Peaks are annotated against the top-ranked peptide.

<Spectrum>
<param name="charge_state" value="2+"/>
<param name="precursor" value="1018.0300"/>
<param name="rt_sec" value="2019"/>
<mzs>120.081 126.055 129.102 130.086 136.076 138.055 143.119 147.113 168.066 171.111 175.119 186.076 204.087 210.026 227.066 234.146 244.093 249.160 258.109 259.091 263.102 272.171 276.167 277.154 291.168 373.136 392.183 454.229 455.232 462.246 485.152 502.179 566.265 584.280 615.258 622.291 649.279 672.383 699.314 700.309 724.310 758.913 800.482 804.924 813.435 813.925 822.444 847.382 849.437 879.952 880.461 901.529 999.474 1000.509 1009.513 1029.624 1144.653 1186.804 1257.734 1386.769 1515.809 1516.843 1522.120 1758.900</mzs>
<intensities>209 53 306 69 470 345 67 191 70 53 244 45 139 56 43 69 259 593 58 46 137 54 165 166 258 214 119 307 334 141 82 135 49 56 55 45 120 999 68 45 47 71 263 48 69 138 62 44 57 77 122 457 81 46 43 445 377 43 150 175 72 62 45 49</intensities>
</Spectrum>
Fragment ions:
175.12,y1
276.17,y2
462.25,y3
672.38,y5
800.48,y6
901.53,y7
1029.62,y8
1144.65,y9
1257.73,y10
1386.77,y11
1515.81,y12
822.44,y13^2+
1758.90,y14
879.95,y14^2+
277.15,b2
392.18,b3
649.28,b5
880.46,b14^2+
813.44,y13-18^2+
813.93,y13-17^2+
249.16,a2
1009.51,precursor-17^2+
244.09,internal-DQ
258.11,internal-QE
259.09,internal-EE
373.14,internal-DQE
502.18,internal-DQEE
136.08,immonium Y
Assignment: YIDQEELN[Deamidated]KTKPIWTR [99%]
Formula: C92H143N23O29
Calculated monoisotopic mass: 2034.0422 Da
Precursor mass error: +1.6 ppm
Backbone bonds with an ion: 13 of 15
Observed mass: 2034.045 Da

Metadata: The analysed material came from Homo sapiens. The protease here was trypsin. The experiment used HCD for fragmentation.